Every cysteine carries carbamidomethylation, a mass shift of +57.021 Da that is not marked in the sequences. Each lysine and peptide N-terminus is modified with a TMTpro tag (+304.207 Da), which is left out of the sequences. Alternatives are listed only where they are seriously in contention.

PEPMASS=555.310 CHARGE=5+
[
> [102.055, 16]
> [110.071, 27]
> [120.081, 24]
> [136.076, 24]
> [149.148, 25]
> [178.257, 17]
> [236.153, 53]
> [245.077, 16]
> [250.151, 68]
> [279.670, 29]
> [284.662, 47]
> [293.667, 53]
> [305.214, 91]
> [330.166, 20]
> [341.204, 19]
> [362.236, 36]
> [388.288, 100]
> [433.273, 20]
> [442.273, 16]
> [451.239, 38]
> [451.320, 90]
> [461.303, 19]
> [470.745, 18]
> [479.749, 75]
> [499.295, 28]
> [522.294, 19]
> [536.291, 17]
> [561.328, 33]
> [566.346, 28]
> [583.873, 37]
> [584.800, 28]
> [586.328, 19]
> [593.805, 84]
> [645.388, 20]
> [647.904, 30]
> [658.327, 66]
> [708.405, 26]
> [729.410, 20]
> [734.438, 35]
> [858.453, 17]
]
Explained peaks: 451.32 (y1); 362.24 (b1); 499.30 (b2); 250.15 (b2++); 586.33 (b3); 293.67 (b3++); 451.24 (b6++); 479.75 (b7++); 536.29 (b8++); 593.81 (b9++); 658.33 (b10++); 734.44 (y4-CH4SO); 284.66 (b3-H2O++); 341.20 (b4-H2O++); 470.75 (b7-H2O++); 584.80 (b9-H2O++); 245.08 (DE internal); 102.06 (imm E); 110.07 (imm H); 305.21 (tag ion)
Peptide candidates: {"GHSLSDGLDEVQKAEM[+15.9949]K": 0.90}
Mods: oxidation on M16
Intensity explained: 60%
Bond coverage: 9 of 16

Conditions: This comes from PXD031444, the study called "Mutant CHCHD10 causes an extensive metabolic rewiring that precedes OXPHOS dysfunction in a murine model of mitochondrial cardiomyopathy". Material from Mus musculus was analysed. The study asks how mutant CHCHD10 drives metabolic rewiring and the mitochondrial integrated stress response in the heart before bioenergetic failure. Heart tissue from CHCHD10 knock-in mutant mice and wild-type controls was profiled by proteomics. The protease here was trypsin. Spectra from Orbitrap Fusion Lumos, fragmentation method HCD.